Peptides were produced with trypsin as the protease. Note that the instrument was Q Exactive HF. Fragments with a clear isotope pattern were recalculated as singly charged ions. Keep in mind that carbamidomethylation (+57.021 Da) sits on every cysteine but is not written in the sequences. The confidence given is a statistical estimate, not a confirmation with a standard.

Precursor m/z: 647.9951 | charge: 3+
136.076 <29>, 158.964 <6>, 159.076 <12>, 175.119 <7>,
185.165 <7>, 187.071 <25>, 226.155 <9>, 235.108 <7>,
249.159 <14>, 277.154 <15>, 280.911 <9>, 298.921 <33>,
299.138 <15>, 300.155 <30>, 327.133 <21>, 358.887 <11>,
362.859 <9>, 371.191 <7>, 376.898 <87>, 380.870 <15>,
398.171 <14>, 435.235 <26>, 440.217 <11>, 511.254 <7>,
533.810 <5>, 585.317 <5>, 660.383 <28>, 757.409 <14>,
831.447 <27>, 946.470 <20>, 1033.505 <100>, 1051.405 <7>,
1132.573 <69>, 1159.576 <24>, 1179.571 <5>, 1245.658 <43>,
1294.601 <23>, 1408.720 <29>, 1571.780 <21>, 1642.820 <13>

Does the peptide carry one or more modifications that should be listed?
No, none to report.

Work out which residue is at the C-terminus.
Arginine, written R.

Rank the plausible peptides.
GELAYYLVSDGNPKPYR
Confidence: 0.99
Could also be: none

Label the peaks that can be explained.
175.119 y1+, 435.235 y3+, 660.383 y5+, 831.447 y7+, 946.470 y8+, 1033.505 y9+, 1132.573 y10+, 1245.658 y11+, 1408.720 y12+, 1571.780 y13+, 1642.820 y14+, 187.071 b2+, 300.155 b3+, 371.191 b4+, 159.076 a2+, 226.155 int. PK, 235.108 int. AY, 249.159 int. YL-CO, 277.154 int. YL, 299.138 int. YY-CO, 327.133 int. YY, 398.171 int. AYY, 440.217 int. YYL, 511.254 int. LAYY, 136.076 imm. Y

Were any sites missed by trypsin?
The peptide contains none.